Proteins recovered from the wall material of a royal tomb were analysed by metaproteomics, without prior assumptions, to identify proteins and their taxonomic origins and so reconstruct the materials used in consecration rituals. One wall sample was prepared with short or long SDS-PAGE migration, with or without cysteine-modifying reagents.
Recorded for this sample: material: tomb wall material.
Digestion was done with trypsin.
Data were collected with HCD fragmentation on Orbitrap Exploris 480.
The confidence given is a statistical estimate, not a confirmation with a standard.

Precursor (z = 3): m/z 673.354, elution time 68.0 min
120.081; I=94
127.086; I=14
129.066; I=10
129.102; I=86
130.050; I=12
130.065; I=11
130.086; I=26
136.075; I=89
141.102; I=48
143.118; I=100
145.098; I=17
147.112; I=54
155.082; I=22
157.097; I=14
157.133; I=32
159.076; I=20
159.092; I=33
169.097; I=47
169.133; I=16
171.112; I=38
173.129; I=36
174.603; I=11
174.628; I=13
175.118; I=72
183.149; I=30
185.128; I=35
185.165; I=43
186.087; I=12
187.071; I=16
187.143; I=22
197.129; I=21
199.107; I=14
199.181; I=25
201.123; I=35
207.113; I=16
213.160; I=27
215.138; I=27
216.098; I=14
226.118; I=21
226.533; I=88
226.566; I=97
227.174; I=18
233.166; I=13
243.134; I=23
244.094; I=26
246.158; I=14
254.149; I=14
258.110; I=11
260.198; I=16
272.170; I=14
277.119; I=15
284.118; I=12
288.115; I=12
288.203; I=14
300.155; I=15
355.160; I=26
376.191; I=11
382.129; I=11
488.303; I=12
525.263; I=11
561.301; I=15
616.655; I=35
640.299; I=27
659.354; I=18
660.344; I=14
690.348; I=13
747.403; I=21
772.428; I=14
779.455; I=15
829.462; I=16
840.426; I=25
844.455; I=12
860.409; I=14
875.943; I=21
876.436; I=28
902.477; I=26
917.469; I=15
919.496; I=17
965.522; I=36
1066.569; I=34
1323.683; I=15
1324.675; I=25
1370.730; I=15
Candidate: GLPAGEGLDAATGEYKDLIK
Match probability: 99%
Next best: none found
Modifications: none
Formula: C89H144N22O31
Explained intensity: 32%
Cleavages seen: 12 of 19
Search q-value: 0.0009
What each peak is: 143.118 a2, 136.075 imm Y, 129.102 y1-H2O, 147.112 y1, 171.112 b2, 965.522 y8, 1066.569 y9, 355.160 PAGE internal, 130.086 y1-NH3, 244.094 GEG internal, 840.426 y16 2+, 187.143 y3 2+, 747.403 y14 2+, 226.118 PAG internal, 875.943 y17 2+, 260.198 y2, 300.155 EGL internal, 779.455 y6, 1323.683 y12, 488.303 y4, 525.263 b6